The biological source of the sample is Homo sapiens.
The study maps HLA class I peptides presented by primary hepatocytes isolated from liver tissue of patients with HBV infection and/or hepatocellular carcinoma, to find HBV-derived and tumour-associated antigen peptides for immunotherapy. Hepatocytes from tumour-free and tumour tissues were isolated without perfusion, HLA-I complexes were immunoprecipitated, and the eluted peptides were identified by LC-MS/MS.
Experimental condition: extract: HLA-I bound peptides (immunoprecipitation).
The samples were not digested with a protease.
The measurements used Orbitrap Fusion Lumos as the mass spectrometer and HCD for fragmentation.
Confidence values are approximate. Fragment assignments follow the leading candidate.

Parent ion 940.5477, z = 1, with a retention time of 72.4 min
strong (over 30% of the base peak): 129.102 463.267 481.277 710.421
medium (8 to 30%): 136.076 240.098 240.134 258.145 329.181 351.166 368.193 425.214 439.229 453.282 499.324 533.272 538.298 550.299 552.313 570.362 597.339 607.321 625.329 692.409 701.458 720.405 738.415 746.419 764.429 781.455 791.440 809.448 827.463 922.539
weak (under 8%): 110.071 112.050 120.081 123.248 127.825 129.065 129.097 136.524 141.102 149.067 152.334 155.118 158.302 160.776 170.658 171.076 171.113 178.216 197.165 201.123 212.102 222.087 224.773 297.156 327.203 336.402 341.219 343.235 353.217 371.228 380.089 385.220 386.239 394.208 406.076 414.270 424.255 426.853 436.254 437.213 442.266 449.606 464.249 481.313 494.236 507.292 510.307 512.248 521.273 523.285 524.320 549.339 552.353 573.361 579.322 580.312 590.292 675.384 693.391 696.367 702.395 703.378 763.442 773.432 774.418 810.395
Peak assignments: y6 at 573.36, y7 +K at 701.46, b2 +[Gln->pyro-Glu]-QQ at 240.10, b3 +K at 368.19, b4 +L at 481.28, b5 +G at 538.30, b6 +S at 625.33, b7 +L at 738.42, b8 +A at 809.45, y5-H2O at 442.27, b4-H2O at 463.27, b4-NH3 at 464.25, b5-NH3 at 521.27, b6-H2O at 607.32, b7-H2O at 720.41, b8-H2O at 791.44, a2 at 212.10, a4 at 453.28, a5 at 510.31, a6 at 597.34, a7 at 710.42, a8 at 781.46, precursor-H2O at 922.54, internal-LGS-H2O at 240.13, internal-LGS at 258.15, internal-GSLA at 329.18, internal-LGSL at 371.23, internal-KLGS at 386.24
Interpretation: [Gln->pyro-Glu]-QQKLGSLAL
Assignment confidence: high, 99%
Modified residues: cyclisation to pyroglutamate on the N-terminus
Chemical formula: C42H73N11O13
Mass error: +1.6 ppm
Protein match: Hsp90 co-chaperone Cdc37-like 1 (CDC37L1, Q7L3B6)
Location: 75-83
Taxon: Homo sapiens